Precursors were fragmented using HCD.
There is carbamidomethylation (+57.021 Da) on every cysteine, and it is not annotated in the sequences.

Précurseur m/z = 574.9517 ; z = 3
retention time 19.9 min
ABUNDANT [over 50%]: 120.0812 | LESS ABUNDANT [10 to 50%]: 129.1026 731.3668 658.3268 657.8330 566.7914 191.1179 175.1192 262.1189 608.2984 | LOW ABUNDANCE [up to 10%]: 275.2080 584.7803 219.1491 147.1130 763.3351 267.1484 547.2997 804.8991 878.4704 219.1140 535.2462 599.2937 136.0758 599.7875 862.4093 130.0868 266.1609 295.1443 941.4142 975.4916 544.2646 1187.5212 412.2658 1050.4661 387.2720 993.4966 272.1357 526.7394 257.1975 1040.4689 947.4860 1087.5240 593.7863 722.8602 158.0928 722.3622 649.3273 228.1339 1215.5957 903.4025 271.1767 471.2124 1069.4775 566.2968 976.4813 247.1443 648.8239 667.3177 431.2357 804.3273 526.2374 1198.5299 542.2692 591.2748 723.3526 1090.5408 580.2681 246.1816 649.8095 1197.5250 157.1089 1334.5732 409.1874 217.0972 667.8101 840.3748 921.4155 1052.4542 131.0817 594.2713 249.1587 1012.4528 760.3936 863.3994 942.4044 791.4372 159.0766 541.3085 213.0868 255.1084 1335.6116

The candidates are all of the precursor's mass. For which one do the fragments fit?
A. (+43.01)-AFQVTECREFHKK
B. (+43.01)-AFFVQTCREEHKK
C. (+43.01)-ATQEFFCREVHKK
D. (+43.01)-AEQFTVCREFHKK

The answer is B. The matched b and y ions number 6 for A, 13 for B, 4 for C and 4 for D.

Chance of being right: 99%
Peak assignments:
* 147.1130 = y1
* 275.2080 = y2
* 412.2658 = y3
* 541.3085 = y4
* 1087.5240 = y8
* 544.2646 = y8++
* 1215.5957 = y9
* 608.2984 = y9++
* 657.8330 = y10++
* 731.3668 = y11++
* 804.8991 = y12++
* 262.1189 = b2
* 409.1874 = b3
* 129.1026 = y1-H2O
* 130.0868 = y1-NH3
* 257.1975 = y2-H2O
* 599.2937 = y9-H2O++
* 599.7875 = y9-NH3++
* 648.8239 = y10-H2O++
* 722.3622 = y11-H2O++
* 722.8602 = y11-NH3++
* 219.1491 = internal-FV-CO
* 228.1339 = internal-VQ
* 247.1443 = internal-FV
* 266.1609 = internal-HK
* 267.1484 = internal-FF-CO
* 295.1443 = internal-FF
* 120.0812 = immonium F
* 649.3273 = y10-H2O++ M+1